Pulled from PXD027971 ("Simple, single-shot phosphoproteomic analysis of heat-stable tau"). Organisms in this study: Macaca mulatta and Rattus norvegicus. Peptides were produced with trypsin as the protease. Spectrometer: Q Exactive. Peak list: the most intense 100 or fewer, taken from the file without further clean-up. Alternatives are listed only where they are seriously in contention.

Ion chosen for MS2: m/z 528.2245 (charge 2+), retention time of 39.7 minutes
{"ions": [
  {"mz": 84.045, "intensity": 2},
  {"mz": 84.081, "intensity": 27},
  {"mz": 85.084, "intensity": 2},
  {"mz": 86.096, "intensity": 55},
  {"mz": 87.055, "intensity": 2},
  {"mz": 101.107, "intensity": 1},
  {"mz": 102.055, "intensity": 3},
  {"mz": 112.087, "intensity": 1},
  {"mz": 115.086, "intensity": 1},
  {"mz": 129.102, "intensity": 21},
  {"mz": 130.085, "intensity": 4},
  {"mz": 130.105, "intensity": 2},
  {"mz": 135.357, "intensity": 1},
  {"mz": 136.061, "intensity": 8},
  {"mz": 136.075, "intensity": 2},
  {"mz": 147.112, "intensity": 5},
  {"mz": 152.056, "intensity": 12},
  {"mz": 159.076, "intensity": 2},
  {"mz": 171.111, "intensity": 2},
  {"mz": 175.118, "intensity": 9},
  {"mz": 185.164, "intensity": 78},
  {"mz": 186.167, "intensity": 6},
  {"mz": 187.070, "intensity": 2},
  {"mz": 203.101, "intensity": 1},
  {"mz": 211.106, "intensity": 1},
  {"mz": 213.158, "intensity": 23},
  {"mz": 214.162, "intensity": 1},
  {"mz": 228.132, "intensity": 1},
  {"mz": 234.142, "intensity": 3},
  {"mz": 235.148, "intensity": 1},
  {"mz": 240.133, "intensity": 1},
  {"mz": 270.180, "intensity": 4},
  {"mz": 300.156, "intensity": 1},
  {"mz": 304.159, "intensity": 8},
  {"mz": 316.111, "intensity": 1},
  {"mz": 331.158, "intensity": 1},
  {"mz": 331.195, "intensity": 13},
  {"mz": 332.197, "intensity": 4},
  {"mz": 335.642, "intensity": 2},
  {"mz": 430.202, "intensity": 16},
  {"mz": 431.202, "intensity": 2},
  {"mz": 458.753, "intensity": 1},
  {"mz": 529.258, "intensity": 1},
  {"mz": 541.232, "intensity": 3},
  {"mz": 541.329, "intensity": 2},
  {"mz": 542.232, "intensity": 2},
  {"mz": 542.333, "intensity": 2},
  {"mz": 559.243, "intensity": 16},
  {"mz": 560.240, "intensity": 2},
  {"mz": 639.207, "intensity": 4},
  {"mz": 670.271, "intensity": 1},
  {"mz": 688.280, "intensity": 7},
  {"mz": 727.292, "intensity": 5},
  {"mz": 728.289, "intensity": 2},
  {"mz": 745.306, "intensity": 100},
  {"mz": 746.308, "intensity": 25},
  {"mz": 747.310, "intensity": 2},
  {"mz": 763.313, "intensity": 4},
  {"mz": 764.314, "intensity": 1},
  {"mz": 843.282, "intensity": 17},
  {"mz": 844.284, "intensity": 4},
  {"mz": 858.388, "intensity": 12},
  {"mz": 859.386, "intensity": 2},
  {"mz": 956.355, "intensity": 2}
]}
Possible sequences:
* VLGEEGS[Phospho]ER (prob. 0.99)
Chemical formula: C39H67N12O20P
Calculated mass: 1054.4332 Da
Precursor error: +1.2 ppm
Matched intensity: 74%
Cleavages seen: 4 of 8
Protein: 17S U2 SnRNP complex component HTATSF1 (Htatsf1, A6KSQ2)
Location: 625-633
Taxon: Rattus norvegicus
Order not shown by the fragments: V1-L2, E4-S7
Labelled peaks: 84.045 immonium E-18; 86.096 immonium L/I; 102.055 immonium E; 112.087 immonium R-17; 159.076 internal-GE-28; 171.111 internal-LG; 175.118 y1; 185.164 a2; 186.167 a2 isotope; 187.070 internal-GE; 213.158 b2; 214.162 b2 isotope; 270.180 b3; 300.156 internal-LGE; 304.159 y2; 316.111 internal-GEE; 430.202 y4-98; 431.202 y4-98 isotope; 559.243 y5-98; 639.207 y5-18; 688.280 y6-98; 745.306 y7-98; 746.308 y7-98 isotope; 747.310 y7-98 2nd isotope; 843.282 y7; 844.284 y7 isotope; 858.388 y8-98; 859.386 y8-98 isotope